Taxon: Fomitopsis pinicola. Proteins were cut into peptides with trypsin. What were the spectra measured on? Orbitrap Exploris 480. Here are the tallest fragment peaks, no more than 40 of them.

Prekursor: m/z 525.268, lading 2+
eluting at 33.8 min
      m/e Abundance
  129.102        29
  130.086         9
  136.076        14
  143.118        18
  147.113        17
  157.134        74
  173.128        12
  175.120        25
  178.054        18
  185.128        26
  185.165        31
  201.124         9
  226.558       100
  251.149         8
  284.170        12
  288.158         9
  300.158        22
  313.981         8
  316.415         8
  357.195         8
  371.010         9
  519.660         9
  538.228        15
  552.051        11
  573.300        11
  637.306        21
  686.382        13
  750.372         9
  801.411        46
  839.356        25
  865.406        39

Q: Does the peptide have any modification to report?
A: Yes. Modification list: oxidation on M6.

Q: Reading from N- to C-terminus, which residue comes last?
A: R (arginine).

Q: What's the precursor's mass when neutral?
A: By the relation M = (m/z − 1.00728) × 2, M is 1048.521 Da.

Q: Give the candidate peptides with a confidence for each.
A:
  AIDLVM(ox)SER 0.99

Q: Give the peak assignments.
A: a2 157.13 | y7-CH4SO 801.41 | y7 865.41 | b2 185.13 | y1 175.12 | b3 300.16 | y5 637.31 | y4 538.23 | y6-CH4SO 686.38 | y5-CH4SO 573.30 | y6 750.37